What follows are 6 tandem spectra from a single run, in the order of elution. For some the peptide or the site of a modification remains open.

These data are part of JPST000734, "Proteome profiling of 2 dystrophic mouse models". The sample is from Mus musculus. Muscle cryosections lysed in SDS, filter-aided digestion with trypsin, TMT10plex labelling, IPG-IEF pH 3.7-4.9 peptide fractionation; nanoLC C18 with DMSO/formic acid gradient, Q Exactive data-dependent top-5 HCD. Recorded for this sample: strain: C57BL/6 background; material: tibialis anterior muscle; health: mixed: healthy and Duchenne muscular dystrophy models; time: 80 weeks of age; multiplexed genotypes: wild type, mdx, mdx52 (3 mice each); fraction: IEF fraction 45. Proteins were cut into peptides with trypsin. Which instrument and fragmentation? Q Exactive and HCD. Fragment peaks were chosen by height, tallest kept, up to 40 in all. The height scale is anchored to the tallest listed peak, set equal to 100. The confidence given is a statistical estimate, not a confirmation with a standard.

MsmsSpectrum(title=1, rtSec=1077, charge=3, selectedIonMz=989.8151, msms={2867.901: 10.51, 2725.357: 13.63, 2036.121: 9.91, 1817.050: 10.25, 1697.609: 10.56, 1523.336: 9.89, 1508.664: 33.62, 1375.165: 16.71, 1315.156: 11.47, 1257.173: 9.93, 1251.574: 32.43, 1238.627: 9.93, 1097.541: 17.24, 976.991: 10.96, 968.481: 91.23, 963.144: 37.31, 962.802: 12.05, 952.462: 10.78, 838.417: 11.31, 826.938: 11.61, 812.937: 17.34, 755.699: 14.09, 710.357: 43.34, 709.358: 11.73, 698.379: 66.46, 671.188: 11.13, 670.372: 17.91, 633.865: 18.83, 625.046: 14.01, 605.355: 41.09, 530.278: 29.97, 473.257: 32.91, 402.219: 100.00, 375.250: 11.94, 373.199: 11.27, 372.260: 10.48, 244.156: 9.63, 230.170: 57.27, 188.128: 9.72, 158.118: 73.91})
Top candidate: [+229.1629]-GDAGPAGPK[+229.1629]GEP[+15.9949]GSP[+15.9949]GENGAP[+15.9949]GQM[+15.9949]GPR
Assignment confidence: very low
Other possibilities: none in contention
Observed mass: 2966.423 Da
Labelled peaks: [(402.219, "b2"), (473.257, "b3"), (530.278, "b4"), (605.355, "b9 2+"), (633.865, "b10 2+"), (826.938, "b14 2+"), (1097.541, "b20 2+"), (710.357, "y7-CH4SO"), (838.417, "y9-CH4SO"), (952.462, "y10-CH4SO"), (1251.574, "y13-CH4SO"), (968.481, "prec-CH4SO 3+"), (230.170, "intact tag")]

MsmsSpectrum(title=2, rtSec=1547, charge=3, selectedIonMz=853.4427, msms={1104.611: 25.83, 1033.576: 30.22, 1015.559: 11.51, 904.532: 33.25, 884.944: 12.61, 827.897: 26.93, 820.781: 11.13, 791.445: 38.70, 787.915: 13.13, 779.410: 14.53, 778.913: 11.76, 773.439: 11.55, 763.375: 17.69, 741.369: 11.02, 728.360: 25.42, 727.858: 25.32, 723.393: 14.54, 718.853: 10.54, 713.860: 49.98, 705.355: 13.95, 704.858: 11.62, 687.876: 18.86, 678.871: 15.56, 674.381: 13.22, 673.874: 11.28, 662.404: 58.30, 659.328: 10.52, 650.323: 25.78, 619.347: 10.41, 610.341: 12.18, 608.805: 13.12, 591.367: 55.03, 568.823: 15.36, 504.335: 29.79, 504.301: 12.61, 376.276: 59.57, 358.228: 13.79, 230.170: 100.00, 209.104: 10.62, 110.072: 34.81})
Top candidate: [+229.1629]-QK[+229.1629]YEET[+79.9663]HAELEASQK[+229.1629]
Assignment confidence: high
Other possibilities: none in contention
Mods: a TMT 6/10/11-plex tag on the N-terminus, a TMT 6/10/11-plex tag on K2, phosphorylation on T6 and a TMT 6/10/11-plex tag on K15 | Bond coverage: 12 of 14 | Observed mass: 2557.306 Da
Labelled peaks: [(376.276, "y1"), (504.335, "y2"), (591.367, "y3"), (662.404, "y4"), (791.445, "y5"), (904.532, "y6"), (1033.576, "y7"), (1104.611, "y8"), (358.228, "b1"), (504.301, "b4 2+"), (568.823, "b5 2+"), (659.328, "b6 2+"), (727.858, "b7 2+"), (763.375, "b8 2+"), (827.897, "b9 2+"), (773.439, "y5-H2O"), (1015.559, "y7-H2O"), (610.341, "b6-H3PO4 2+"), (650.323, "b6-H2O 2+"), (678.871, "b7-H3PO4 2+"), (718.853, "b7-H2O 2+"), (778.913, "b9-H3PO4 2+"), (820.781, "prec-H3PO4 3+"), (209.104, "HA internal"), (779.410, "K[+229.1629]YEE internal"), (110.072, "Imm-H"), (230.170, "intact tag"), (728.360, "b7 2+ isotope")]

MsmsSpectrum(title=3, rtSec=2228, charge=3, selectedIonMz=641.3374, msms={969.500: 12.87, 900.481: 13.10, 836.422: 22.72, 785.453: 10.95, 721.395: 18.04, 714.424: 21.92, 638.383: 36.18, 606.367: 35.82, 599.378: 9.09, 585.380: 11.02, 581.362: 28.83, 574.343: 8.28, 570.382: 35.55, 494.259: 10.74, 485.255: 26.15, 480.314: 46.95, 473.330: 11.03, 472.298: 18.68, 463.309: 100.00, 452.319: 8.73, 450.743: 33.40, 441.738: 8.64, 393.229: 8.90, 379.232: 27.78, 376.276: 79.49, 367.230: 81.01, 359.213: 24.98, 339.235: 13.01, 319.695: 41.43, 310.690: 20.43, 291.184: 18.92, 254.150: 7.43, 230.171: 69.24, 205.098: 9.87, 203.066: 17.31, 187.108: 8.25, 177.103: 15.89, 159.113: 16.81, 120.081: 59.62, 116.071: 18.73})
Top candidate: [+229.1629]-HITGFDSVDDE[+14.0157]SK[+229.1629]
Assignment confidence: moderate
Other possibilities: [+229.1629]-HITGFDSVDD[+14.0157]ESK[+229.1629] (very low)
Same sequence; the site is what is uncertain.
Species: Mus musculus | Observed mass: 1920.990 Da
Labelled peaks under the best match: [(376.276, "y1"), (463.309, "y2"), (606.367, "y3"), (721.395, "y4"), (836.422, "y5"), (367.230, "b1"), (480.314, "b2"), (581.362, "b3"), (291.184, "b3 2+"), (638.383, "b4"), (319.695, "b4 2+"), (785.453, "b5"), (393.229, "b5 2+"), (900.481, "b6"), (450.743, "b6 2+"), (494.259, "b7 2+"), (310.690, "b4-H2O 2+"), (441.738, "b6-H2O 2+"), (969.500, "b7-H2O"), (485.255, "b7-H2O 2+"), (339.235, "a1"), (452.319, "a2"), (159.113, "SV-CO internal"), (177.103, "GF-CO internal"), (187.108, "SV internal"), (203.066, "DS internal"), (205.098, "GF internal"), (120.081, "Imm-F"), (230.171, "intact tag")]

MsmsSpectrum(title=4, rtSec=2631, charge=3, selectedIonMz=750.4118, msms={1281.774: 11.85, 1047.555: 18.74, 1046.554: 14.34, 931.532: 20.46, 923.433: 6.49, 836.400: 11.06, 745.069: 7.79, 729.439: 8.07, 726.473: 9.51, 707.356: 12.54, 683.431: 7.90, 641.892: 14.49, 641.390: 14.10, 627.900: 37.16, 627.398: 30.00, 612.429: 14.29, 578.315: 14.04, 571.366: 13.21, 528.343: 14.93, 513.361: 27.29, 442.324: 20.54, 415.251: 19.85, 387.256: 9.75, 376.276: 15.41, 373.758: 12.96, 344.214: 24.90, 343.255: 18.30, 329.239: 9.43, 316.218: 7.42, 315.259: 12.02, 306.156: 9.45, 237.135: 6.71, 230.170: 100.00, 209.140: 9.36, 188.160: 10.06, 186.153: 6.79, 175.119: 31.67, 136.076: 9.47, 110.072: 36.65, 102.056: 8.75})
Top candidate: [+229.1629]-NAYEESLD[-18.0106]QLETLK[+229.1629]R
Assignment confidence: moderate
Other possibilities: [+229.1629]-NAYEESLDQLE[-18.0106]TLK[+229.1629]R (very low)
Same sequence; the site is what is uncertain.
Observed mass: 2248.214 Da
Labelled peaks under the best match: [(175.119, "y1"), (373.758, "y4 2+"), (344.214, "b1"), (415.251, "b2"), (578.315, "b3"), (707.356, "b4"), (836.400, "b5"), (923.433, "b6"), (316.218, "a1"), (387.256, "a2"), (102.056, "Imm-E"), (136.076, "Imm-Y"), (230.170, "intact tag")]

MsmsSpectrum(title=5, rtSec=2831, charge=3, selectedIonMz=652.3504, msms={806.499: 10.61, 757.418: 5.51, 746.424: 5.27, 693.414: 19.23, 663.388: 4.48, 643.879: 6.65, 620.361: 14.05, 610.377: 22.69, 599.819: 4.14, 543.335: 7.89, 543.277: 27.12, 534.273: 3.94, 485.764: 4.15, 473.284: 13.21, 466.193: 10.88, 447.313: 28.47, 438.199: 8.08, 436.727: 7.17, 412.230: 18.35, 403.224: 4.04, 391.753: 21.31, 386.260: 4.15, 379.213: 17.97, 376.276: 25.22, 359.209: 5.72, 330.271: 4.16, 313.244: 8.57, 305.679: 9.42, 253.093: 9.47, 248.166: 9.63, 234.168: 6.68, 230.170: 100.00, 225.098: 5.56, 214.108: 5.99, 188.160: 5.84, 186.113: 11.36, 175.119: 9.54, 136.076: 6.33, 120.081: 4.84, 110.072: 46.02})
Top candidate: [+229.1629]-LDHK[+100.0160]FDLM[+15.9949]YAK[+229.1629]
Assignment confidence: moderate
Other possibilities: none in contention
Observed mass: 1954.029 Da
Labelled peaks: [(376.276, "y1"), (447.313, "y2"), (610.377, "y3"), (757.418, "y4"), (379.213, "y4 2+"), (412.230, "b4 2+"), (485.764, "b5 2+"), (543.277, "b6 2+"), (599.819, "b7 2+"), (693.414, "y4-CH4SO"), (806.499, "y5-CH4SO"), (403.224, "b4-H2O 2+"), (534.273, "b6-H2O 2+"), (225.098, "DH-CO internal"), (253.093, "DH internal"), (110.072, "Imm-H"), (120.081, "Imm-F"), (136.076, "Imm-Y"), (230.170, "intact tag")]

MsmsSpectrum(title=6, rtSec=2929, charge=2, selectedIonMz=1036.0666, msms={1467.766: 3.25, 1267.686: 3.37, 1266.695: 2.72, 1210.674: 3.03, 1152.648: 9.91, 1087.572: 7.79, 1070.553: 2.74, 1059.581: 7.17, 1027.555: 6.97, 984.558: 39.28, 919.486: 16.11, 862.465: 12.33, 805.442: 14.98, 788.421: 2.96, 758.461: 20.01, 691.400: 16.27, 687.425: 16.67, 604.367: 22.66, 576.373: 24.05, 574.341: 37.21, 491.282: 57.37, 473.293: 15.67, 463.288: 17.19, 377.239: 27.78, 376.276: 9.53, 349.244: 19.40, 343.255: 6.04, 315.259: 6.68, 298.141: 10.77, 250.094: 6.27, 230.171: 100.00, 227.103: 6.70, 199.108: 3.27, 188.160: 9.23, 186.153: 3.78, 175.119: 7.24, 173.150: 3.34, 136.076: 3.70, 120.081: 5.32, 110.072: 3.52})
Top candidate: [+229.1629]-FNISNGGPAPEAITD[-18.0106]K[+229.1629]
Assignment confidence: high
Other possibilities: none in contention
Mods: a TMT 6/10/11-plex tag on the N-terminus, dehydration on D15 and a TMT 6/10/11-plex tag on K16 | Bond coverage: 13 of 15 | Species: Mus musculus | Observed mass: 2070.119 Da
Labelled peaks: [(376.276, "y1"), (473.293, "y2"), (574.341, "y3"), (687.425, "y4"), (758.461, "y5"), (984.558, "y7"), (1152.648, "y9"), (1266.695, "y11"), (1467.766, "y13"), (377.239, "b1"), (491.282, "b2"), (604.367, "b3"), (691.400, "b4"), (805.442, "b5"), (862.465, "b6"), (919.486, "b7"), (1087.572, "b9"), (788.421, "b5-NH3"), (1070.553, "b9-NH3"), (349.244, "a1"), (463.288, "a2"), (576.373, "a3"), (1059.581, "a9"), (1027.555, "prec-NH3 2+"), (199.108, "PE-CO internal"), (227.103, "PE internal"), (298.141, "APE internal"), (120.081, "Imm-F"), (230.171, "intact tag")]